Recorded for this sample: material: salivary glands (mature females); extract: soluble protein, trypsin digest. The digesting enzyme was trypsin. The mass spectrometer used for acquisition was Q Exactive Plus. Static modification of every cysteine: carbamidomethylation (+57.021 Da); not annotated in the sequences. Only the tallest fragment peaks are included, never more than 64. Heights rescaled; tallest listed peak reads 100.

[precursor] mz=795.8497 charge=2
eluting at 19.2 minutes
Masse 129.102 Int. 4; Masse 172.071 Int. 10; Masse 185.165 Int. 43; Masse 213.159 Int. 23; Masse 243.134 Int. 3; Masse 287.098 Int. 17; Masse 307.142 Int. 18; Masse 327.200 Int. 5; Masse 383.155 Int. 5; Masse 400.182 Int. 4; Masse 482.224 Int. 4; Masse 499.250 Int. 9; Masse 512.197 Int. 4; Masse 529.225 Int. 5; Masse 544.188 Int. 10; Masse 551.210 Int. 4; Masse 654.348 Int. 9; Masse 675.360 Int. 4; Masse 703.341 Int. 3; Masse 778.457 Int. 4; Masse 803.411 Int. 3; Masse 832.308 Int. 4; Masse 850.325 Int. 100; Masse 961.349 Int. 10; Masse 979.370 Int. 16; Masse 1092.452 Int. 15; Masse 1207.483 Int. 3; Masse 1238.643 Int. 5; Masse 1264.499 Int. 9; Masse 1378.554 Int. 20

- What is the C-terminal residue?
  That is lysine (K).

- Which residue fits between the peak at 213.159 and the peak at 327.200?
  Gap: 114.041 | Match: asparagine (N) | Residue mass: 114.043

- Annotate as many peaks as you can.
  307.14,y2 +CK
551.21,y4 +ED
850.33,y7 +PSD
979.37,y8 +E
1092.45,y9 +L
1207.48,y10 +D
1264.50,y11 +G
1378.55,y12 +N
213.16,b2 +IV
327.20,b3 +N
499.25,b5 +GD
129.10,y1-H2O
832.31,y7-H2O
961.35,y8-H2O
482.22,b5-NH3
185.17,a2
172.07,int(NG)
243.13,int(LE)
287.10,int(NGD)
400.18,int(NGDL)
544.19,int(PSDED)

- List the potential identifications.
  IVNGDLEPSDEDCK (0.99)